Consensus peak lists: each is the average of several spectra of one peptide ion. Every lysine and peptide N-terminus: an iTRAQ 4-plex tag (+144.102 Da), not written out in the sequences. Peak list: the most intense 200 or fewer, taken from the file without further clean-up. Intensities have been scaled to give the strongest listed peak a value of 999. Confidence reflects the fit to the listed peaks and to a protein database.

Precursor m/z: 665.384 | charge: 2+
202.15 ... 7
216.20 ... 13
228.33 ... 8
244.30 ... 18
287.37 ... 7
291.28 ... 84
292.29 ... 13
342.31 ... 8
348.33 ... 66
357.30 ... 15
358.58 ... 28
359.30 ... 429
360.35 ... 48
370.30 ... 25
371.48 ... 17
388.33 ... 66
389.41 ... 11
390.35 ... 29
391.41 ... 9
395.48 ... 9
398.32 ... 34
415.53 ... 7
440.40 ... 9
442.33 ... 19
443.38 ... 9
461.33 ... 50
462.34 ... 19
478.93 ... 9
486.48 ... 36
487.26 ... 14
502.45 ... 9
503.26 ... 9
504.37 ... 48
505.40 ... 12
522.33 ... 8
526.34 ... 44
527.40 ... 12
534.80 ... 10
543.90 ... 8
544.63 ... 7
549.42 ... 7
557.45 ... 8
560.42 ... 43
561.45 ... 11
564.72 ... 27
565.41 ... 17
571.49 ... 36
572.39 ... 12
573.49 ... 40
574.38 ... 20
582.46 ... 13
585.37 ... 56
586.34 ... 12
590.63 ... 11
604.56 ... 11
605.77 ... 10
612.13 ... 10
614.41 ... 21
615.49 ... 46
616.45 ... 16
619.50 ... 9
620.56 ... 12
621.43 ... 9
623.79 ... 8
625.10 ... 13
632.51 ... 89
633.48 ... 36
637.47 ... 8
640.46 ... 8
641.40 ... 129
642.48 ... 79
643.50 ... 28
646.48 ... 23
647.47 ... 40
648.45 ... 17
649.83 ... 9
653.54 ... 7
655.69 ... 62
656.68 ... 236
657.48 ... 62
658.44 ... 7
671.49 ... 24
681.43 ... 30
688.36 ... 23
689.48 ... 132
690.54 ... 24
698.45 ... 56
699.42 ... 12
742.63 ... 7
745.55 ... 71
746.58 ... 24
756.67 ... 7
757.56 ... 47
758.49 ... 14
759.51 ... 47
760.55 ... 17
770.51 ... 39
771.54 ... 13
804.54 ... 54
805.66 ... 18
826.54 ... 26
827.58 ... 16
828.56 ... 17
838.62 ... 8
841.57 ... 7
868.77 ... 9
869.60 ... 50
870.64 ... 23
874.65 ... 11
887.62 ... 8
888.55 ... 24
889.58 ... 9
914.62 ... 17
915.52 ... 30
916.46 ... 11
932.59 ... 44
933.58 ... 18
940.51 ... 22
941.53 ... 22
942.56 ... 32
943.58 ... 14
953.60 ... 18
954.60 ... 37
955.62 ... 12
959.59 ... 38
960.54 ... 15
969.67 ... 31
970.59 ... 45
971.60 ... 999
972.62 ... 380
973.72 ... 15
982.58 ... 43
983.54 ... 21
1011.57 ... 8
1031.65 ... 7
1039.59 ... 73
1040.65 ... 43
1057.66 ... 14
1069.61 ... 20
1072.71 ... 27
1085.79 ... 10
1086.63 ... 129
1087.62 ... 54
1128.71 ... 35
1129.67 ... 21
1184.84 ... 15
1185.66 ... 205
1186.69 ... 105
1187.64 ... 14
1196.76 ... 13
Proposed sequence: GPVQDEVIGK (high, 99%)
PTMs: only the fixed ones; Monoisotopic mass: 1328.7544 Da; Intensity explained: 25%; Bonds covered: 8 of 9; Order not shown by the fragments: P2-V3
What each peak is:
291.28	y1
348.33	y2
461.33	y3
560.42	y4
689.48	y5
804.54	y6
932.59	y7
1128.71	y9
398.32	b3
526.34	b4
641.40	b5
770.51	b6
869.60	b7
982.58	b8
1039.59	b9
671.49	y5-H2O
915.52	y7-NH3
370.30	a3
954.60	a8
656.68	precursor-H2O^2
462.34	y3 iso1
527.40	b4 iso1
561.45	y4 iso1
690.54	y5 iso1
771.54	b6 iso1
805.66	y6 iso1
870.64	b7 iso1
916.46	y7-NH3 iso1
933.58	y7 iso1
983.54	b8 iso1
1040.65	b9 iso1
1129.67	y9 iso1

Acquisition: Sampled organism(s): Arabidopsis thaliana. Ion dissociation was performed by CID. Fragment masses are of low resolution, good to about 0.5 m/z.